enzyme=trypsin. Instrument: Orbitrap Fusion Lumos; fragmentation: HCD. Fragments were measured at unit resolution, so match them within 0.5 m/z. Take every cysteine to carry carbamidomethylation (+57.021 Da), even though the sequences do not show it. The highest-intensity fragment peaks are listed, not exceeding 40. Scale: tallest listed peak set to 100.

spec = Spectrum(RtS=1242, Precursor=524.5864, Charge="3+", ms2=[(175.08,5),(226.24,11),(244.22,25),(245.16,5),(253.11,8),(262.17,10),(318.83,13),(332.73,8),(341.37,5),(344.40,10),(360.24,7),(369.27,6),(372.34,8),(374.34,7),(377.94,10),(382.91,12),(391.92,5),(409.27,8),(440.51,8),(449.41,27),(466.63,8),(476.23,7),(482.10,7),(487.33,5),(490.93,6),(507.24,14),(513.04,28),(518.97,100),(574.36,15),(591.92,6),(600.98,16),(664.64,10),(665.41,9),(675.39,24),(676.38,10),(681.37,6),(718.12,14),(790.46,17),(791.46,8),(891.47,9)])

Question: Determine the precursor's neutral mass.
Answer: A neutral mass of 1570.737 Da follows from (m/z − 1.00728) × 3.

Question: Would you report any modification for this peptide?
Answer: No, none.

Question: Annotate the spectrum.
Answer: 226.24 = y(2)-H2O, 244.22 = y(2), 253.11 = b(2), 341.37 = b(5)^2, 372.34 = y(3), 382.91 = b(6)-H2O^2, 449.41 = b(7)^2, 487.33 = y(4), 490.93 = b(8)-H2O^2, 518.97 = precursor-H2O^3, 574.36 = y(5), 591.92 = b(10)-H2O^2, 600.98 = b(10)^2, 664.64 = b(11)^2, 675.39 = y(6), 676.38 = y(6) iso1, 681.37 = b(5), 718.12 = y(12)^2, 790.46 = y(7), 791.46 = y(7) iso1, 891.47 = y(8)

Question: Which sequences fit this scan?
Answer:
#1 HDKWNTDTSDKPK [near certain]

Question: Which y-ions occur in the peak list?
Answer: y2, y3, y4, y5, y6, y7, y8 and y12.

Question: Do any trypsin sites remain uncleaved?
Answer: 1 missed: after K3.

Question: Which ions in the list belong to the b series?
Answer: b2, b5, b7, b10 and b11.

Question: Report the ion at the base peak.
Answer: That peak, m/z 518.97, is precursor-H2O^3: the whole peptide after loss of water.